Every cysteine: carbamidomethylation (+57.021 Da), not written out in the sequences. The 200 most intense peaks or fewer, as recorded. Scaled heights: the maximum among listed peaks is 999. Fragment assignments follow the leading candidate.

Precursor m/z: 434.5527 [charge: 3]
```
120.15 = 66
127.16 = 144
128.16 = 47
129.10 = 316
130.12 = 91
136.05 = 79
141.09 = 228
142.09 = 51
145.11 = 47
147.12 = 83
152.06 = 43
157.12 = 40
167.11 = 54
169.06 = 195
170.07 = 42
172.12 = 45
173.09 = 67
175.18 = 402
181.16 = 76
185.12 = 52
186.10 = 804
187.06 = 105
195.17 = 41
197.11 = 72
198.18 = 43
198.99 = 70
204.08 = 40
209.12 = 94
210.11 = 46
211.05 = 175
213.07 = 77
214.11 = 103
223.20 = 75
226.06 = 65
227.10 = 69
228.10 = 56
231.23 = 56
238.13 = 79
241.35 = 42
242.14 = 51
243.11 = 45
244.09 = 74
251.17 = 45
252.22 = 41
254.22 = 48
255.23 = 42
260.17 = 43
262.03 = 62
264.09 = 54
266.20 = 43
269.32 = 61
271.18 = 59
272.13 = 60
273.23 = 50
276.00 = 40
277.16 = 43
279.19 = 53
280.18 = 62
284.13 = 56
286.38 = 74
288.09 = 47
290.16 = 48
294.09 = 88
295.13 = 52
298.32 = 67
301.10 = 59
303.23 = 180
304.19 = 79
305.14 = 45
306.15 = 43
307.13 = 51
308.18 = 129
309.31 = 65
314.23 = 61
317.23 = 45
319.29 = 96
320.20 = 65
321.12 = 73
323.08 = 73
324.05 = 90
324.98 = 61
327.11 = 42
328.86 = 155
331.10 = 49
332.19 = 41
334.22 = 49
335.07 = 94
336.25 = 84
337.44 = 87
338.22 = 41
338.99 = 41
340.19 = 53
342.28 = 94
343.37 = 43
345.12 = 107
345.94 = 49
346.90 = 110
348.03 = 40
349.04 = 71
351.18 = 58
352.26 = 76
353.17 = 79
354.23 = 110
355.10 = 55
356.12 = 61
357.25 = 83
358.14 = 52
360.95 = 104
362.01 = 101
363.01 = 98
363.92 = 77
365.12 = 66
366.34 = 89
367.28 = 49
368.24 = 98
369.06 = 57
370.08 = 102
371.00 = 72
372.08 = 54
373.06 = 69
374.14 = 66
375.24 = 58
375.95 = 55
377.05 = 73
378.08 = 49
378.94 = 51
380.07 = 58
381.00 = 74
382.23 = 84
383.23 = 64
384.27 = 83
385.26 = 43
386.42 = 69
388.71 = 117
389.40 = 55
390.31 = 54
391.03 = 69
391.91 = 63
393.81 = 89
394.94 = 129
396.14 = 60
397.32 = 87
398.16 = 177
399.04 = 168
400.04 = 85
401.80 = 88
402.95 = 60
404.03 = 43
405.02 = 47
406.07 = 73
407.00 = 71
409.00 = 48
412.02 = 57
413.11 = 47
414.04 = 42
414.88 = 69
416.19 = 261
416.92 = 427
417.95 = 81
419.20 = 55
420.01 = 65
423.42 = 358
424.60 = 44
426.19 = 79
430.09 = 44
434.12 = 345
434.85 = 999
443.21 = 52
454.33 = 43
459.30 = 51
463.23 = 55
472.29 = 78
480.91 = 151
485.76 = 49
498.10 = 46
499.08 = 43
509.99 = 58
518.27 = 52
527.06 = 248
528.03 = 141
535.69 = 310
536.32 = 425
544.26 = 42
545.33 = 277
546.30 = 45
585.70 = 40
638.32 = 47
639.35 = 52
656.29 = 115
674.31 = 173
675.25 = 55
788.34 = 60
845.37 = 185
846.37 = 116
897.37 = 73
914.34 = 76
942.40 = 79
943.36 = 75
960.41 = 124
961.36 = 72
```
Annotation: y1+ (175.18), a2+ (186.10), b2+ (214.11), y2+ (303.23), y6++ (394.94), y3+ (416.19), y7++ (423.42), y8++ (480.91), y4+ (545.33), y4+ M+1 (546.30), y5+ (674.31), y5+ M+1 (675.25), y6+ (788.34), y7+ (845.37), y7+ M+1 (846.37), y8+ (960.41), y8+ M+1 (961.36)
Putative peptide: NVQN(deam)GNEEIKR (prob. 0.90) / NVQNGN(deam)EEIKR (prob. 0.10)
Molecular formula: C52H88N18O21 | Calculated monoisotopic mass: 1300.6371 Da | Stretches of unproven order: N1-V2

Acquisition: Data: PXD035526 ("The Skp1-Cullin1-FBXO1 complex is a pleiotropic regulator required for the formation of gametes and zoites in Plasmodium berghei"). Derived from Plasmodium berghei anka. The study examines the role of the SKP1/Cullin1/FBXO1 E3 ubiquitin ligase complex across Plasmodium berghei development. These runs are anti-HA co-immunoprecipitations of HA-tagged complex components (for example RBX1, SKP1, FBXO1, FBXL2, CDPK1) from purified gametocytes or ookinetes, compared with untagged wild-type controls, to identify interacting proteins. Sample conditions: strain: ANKA; extract: anti-HA co-immunoprecipitation. Fragment masses are of low resolution, good to about 0.5 m/z.